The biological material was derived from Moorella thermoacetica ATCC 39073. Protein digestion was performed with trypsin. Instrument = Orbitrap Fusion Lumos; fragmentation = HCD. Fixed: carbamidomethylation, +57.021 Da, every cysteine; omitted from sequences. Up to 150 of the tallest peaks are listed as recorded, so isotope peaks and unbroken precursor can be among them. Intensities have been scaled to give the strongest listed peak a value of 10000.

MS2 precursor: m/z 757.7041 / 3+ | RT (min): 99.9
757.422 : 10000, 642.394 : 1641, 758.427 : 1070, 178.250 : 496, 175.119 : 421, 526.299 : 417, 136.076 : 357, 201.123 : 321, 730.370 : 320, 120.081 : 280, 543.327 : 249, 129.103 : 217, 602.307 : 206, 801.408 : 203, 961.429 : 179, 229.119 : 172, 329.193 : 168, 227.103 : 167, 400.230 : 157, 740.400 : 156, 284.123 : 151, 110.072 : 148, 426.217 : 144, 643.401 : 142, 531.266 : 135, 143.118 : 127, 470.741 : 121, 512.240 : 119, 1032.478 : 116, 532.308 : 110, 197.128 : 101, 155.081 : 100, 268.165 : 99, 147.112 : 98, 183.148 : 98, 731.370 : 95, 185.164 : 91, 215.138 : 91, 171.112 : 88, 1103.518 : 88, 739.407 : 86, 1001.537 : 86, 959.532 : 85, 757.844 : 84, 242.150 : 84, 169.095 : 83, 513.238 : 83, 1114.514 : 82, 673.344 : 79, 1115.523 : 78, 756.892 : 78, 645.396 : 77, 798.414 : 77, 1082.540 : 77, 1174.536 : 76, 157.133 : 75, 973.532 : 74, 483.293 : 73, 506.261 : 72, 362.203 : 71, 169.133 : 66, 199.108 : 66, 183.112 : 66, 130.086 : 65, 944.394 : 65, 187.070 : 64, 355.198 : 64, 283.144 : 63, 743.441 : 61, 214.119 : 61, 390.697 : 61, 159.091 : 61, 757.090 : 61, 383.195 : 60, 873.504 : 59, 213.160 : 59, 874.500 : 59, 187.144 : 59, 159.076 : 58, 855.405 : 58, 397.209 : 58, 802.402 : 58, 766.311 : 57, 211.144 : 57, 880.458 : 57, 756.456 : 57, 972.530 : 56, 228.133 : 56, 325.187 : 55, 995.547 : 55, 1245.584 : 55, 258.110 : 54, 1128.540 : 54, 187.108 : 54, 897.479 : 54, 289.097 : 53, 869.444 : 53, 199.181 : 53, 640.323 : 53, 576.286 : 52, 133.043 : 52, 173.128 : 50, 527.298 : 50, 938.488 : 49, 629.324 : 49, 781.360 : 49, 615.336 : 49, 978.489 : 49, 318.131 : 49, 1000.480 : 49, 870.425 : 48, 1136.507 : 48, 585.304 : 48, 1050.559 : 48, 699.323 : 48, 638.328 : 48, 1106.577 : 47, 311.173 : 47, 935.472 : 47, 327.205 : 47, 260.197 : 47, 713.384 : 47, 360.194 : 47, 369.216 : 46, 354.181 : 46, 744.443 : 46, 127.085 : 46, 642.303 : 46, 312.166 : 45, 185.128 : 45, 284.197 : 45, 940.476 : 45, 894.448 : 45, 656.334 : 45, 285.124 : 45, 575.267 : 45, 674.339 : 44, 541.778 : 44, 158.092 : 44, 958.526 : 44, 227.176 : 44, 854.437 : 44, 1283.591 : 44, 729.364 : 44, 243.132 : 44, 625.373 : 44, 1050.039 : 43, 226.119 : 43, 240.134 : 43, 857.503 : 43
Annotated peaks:
133.043 immonium C(cam)
158.092 y1-17
175.119 y1
201.123 a2
214.119 internal AAA
226.119 internal APG
229.119 b2
289.097 internal CAG
312.166 y3-17
329.193 y3
400.230 y4
531.266 y5
602.307 y6
673.344 y7
730.370 y8
731.370 y8+i
801.408 y9
944.394 y10-17
961.429 y10
1032.478 y11
1103.518 y12
1174.536 y13
1245.584 y14
ID: DIPETVVNASAAAACAGAAMAPGR
Confidence: 99%
Modifications: only the fixed ones
Monoisotopic mass: 2270.0784 Da
Mass error: +5.3 ppm
Cleavages seen: 14 of 23
Precursor neutral mass: 2270.090 Da